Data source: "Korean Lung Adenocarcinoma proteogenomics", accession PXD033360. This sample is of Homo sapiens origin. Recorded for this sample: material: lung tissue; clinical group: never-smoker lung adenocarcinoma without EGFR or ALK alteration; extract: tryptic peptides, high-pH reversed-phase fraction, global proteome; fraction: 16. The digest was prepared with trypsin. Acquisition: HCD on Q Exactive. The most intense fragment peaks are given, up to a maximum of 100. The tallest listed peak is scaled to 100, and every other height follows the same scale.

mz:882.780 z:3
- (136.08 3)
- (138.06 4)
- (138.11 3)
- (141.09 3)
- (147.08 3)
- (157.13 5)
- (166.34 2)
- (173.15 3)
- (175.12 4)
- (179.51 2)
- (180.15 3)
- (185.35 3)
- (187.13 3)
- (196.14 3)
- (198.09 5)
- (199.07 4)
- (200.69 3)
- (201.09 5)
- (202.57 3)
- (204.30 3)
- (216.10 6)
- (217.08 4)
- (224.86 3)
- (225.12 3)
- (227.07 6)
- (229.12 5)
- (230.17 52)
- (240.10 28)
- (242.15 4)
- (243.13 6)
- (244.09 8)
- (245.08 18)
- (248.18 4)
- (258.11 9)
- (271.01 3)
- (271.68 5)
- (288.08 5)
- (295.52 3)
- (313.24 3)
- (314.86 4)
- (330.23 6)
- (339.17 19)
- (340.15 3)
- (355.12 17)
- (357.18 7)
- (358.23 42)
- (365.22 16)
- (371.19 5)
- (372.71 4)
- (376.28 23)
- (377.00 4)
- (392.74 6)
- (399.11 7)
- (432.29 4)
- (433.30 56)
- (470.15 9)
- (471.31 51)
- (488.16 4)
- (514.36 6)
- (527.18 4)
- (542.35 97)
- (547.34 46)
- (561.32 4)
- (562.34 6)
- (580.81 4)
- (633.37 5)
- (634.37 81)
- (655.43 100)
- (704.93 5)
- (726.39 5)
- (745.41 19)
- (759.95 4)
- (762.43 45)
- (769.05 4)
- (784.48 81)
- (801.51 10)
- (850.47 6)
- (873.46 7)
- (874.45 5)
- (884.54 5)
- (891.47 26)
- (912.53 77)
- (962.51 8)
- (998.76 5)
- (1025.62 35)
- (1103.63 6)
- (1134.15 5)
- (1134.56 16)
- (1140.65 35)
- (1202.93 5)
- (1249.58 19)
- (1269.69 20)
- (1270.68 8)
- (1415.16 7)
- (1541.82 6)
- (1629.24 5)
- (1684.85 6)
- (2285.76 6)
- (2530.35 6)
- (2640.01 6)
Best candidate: [TMT6plex]-QLALEQLDEQDGDAEQSNGK[TMT6plex] (0.99)
PTMs: a TMT 6/10/11-plex tag on the N-terminus and a TMT 6/10/11-plex tag on K20
Elemental formula: C104[13C]8H182N28[15N]2O43
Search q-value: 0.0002
Source protein: Ubiquitin carboxyl-terminal hydrolase 48 (USP48, Q86UV5)
Species: Homo sapiens
Neutral mass: 2645.318 Da
Annotation: b_4+ = 655.43, b_3+ = 542.35, y_4+ = 634.37, b_5+ = 784.48, b_6+ = 912.53, y_2+ = 433.30, cleaved tag = 230.17, b_2+ = 471.31, y_3+ = 547.34, y_5+ = 762.43, b_1+ = 358.23, b_8+ = 1140.65, b_7+ = 1025.62, int(EQ-H2O) = 240.10, y_6+ = 891.47, y_1+ = 376.28, b_9+ = 1269.69, y_5-NH3+ = 745.41, y_10+ = 1249.58, int(DE) = 245.08, y_9+ = 1134.56, int(EQ) = 258.11, y_7+ = 962.51, int(QD) = 244.09, int(QLD) = 357.18, y_6-H2O+ = 873.46, int(LE) = 243.13, a_3+ = 514.36, a_1+ = 330.23, int(DE-H2O) = 227.07, int(QS) = 216.10, int(QS-H2O) = 198.09, y_6-NH3+ = 874.45, int(DGD) = 288.08, int(AE) = 201.09, a_6+ = 884.54, int(LEQ) = 371.19, int(LD) = 229.12, int(DEQD) = 488.16, int(QL) = 242.15, y_5-H2O++ = 372.71, int(DE-CO) = 217.08, int(LE-H2O) = 225.12